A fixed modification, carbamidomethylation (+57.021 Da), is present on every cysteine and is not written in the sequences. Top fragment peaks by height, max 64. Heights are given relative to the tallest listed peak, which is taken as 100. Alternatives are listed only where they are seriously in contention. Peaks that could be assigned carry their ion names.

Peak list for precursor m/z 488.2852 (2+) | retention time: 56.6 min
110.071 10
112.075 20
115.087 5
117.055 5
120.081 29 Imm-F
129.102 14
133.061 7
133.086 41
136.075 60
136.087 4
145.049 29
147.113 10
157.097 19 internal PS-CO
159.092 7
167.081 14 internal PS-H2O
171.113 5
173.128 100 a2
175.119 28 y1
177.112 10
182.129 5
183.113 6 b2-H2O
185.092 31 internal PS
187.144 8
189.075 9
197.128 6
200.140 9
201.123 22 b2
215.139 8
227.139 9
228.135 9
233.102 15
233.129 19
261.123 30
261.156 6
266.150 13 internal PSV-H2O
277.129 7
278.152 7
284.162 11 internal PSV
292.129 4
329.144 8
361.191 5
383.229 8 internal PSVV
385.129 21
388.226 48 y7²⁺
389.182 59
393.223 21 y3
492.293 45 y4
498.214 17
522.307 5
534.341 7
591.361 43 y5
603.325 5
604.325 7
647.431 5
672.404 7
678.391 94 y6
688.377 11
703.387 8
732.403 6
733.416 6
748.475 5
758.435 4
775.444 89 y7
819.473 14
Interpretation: SLPSVVFAR
Est. probability: 0.99
Modified residues: none | Matched intensity: 52% | Bond coverage: 6 of 8 | Precursor neutral mass: 974.556 Da | Peptide ends: one end was not made by the enzyme | Order not fixed by the main ion series: S1-L2, F7-A8

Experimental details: Organism of origin: Homo sapiens. Sample conditions: material: laser-microdissected kidney biopsy tissue (FFPE); clinical group: idiopathic nephrotic syndrome. Proteins were proteolysed with trypsin. Instrument = Orbitrap Exploris 480; fragmentation = HCD.